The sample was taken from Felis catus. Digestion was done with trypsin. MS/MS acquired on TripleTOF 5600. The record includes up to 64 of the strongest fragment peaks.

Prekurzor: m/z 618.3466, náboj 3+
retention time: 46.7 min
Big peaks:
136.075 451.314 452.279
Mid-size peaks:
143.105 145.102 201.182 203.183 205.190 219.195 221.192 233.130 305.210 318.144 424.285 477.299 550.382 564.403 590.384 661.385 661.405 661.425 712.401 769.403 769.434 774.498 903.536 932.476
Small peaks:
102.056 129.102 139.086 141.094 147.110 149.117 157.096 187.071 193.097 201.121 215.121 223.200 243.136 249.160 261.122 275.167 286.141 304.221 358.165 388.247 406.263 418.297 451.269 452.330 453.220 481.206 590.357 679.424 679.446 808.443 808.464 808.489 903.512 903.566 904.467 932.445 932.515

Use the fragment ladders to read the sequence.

The precursor ion (m/z 618.3466, charge 3+) has a neutral mass of 1852.018 Da.

y-ion series, C-terminus onward, starting at 19.018 (water plus a proton):
y1 451.314: +432.296 = K(+304.21)
y2 564.403: +113.089 = L/I
y3 679.424: +115.021 = D
y4 808.464: +129.040 = E
Difference between MH+ and the last y ion: 1044.56 = a gap of unknown composition

b ladder (N-terminus first), start = proton (1.007):
b1 452.279: +451.272 = F with the terminal +304.21
b3 712.401: +260.122 = perhaps L/I + M(+15.99), or P + Y (order unknown)
b4 769.403: +57.002 = G
b5 932.476: +163.073 = Y

Given the precursor mass, the b ion at 932.476 and the y ion at 808.464 break bonds that are 113.09 apart: L/I

Together the steps give (itraq8)-F{260.122}GYLEDLK(itraq8), with each open stretch written as its mass. Mass does not tell L from I, so L stands for either.

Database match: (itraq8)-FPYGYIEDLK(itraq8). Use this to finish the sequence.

- PY: calculated 260.116, observed 260.122
Its calculated mass is 1852.023 Da, and the precursor gives 1852.018.

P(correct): 99%
Matched peaks:
102.056,immonium E
136.075,immonium Y
261.122,internal-PY
305.210,whole tag
318.144,internal-PYG
424.285,a1
451.314,y1
452.279,b1
481.206,internal-PYGY
564.403,y2
661.425,y3-18
679.424,y3
712.401,b3
769.403,b4
808.464,y4
903.536,y5-18
932.476,b5